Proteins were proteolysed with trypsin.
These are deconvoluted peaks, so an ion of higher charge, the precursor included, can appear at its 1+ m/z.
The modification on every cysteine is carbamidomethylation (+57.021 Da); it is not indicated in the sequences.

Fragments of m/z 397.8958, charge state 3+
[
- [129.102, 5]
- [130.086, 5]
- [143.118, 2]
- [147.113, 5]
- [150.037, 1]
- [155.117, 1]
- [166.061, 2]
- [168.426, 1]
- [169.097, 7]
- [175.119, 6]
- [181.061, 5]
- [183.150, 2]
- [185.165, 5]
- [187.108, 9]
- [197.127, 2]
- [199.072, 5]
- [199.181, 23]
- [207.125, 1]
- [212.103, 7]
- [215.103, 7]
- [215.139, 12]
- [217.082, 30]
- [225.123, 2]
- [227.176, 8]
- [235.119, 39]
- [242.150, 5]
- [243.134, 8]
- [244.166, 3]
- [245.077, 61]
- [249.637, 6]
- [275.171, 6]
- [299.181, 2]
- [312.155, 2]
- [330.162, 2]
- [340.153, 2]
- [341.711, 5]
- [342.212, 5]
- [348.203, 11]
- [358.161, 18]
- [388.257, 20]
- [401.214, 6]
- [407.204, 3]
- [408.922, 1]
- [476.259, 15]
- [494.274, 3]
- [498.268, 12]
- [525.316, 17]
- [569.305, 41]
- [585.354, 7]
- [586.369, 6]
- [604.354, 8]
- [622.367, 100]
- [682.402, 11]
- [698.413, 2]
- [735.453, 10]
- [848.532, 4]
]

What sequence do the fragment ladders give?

The precursor's neutral mass is 1190.666 Da, given m/z 397.8958 and charge 3+.

Stepping through the y ions from the C-terminus, beginning from water plus a proton (19.018):
y1 147.113: +128.095 = K
y2 275.171: +128.058 = Q
y3 388.257: +113.086 = L/I
y4 525.316: +137.059 = H
y5 622.367: +97.051 = P
y6 735.453: +113.086 = L/I
y7 848.532: +113.079 = L/I
Last y ion to whole peptide (MH+): 343.14 = an unresolved gap

The steps fix (343.14 Da)LLPHLQK, where a mass stands for residues that they leave open. Each L may be isoleucine.

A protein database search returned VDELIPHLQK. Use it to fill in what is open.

343.14 = VDE (calculated 343.138)
Peptide mass: 1190.666 Da (calculated).

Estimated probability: 99%
Peak labels: {"y(1)-18": 129.102, "y(1)-17": 130.086, "y(1)": 147.113, "a(2)": 187.108, "b(2)": 215.103, "y(2)": 275.171, "internal-DEL-18": 340.153, "internal-IPH": 348.203, "internal-DEL": 358.161, "y(3)": 388.257, "internal-PHLQ": 476.259, "y(4)": 525.316, "y(5)": 622.367, "y(6)": 735.453, "y(7)": 848.532}